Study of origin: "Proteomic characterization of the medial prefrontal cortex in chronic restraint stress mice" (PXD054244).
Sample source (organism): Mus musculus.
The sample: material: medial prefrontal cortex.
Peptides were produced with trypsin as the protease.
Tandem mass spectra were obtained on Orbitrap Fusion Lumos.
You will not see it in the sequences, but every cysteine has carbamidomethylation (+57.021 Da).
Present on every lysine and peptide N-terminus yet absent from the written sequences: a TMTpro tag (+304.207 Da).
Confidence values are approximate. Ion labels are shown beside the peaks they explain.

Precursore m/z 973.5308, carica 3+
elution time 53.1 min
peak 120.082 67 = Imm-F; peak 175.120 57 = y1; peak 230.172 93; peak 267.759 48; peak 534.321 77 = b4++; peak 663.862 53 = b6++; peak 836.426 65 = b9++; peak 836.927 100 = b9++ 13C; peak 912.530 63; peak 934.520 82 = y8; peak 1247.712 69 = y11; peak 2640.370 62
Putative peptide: KSQDQMTEDLSLFLGNNTIR
Confidence: 0.90
Close rivals: none close
Modified residues: only the fixed ones
Theoretical neutral mass: 2917.5465 Da
Intensity explained: 68%
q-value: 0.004
Source protein: Zinc finger CCCH domain-containing protein 14 (Zc3h14, Q8BJ05)
Position in protein: 42-61
Precursor neutral mass: 2917.571 Da
Stretches of unproven order: K1-D4, Q5-M6, T7-D9, L10-L12, F13-I19